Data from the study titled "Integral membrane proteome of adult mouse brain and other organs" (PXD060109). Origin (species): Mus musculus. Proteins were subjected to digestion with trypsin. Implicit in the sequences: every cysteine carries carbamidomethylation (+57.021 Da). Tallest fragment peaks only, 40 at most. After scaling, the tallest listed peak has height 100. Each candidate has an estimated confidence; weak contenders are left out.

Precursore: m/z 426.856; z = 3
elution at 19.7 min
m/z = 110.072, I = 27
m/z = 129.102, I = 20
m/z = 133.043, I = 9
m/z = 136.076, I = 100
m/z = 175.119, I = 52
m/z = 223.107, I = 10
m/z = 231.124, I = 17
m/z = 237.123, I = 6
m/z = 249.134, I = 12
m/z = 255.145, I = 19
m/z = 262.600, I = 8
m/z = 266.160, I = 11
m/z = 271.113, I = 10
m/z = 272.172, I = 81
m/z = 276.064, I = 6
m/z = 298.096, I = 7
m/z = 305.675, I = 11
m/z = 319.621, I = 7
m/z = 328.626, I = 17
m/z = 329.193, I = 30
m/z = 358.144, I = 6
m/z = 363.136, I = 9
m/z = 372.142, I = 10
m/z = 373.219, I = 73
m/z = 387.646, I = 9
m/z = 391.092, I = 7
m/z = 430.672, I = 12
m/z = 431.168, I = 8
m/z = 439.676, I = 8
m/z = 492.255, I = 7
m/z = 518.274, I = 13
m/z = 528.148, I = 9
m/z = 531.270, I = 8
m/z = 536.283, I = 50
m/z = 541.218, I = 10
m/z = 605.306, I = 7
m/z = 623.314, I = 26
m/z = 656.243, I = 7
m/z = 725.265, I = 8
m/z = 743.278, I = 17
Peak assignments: 175.119 -> y1, 272.172 -> y2, 373.219 -> y3, 536.283 -> y4, 623.314 -> y5, 266.160 -> b2, 541.218 -> b4, 271.113 -> b4 2+, 656.243 -> b5, 328.626 -> b5 2+, 743.278 -> b6, 372.142 -> b6 2+, 255.145 -> y2-NH3, 518.274 -> y4-H2O, 605.306 -> y5-H2O, 249.134 -> b2-NH3, 262.600 -> b4-NH3 2+, 319.621 -> b5-H2O 2+, 725.265 -> b6-H2O, 363.136 -> b6-H2O 2+, 276.064 -> int(CD), 298.096 -> int(HC), 391.092 -> int(CDD), 528.148 -> int(HCDD), 110.072 -> immonium H, 133.043 -> immonium C(cam), 136.076 -> immonium Y
Ranked matches:
* KHCDDSYTPR (99%)
Modified residues: only the fixed ones; Formula: C52H79N17O19S; Theoretical neutral mass: 1277.5459 Da; Bond coverage: 7 of 9; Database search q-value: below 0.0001; From protein: Oxygen-dependent coproporphyrinogen-III oxidase, mitochondrial (Cpox, P36552); Species: Mus musculus; Measured neutral mass: 1277.546 Da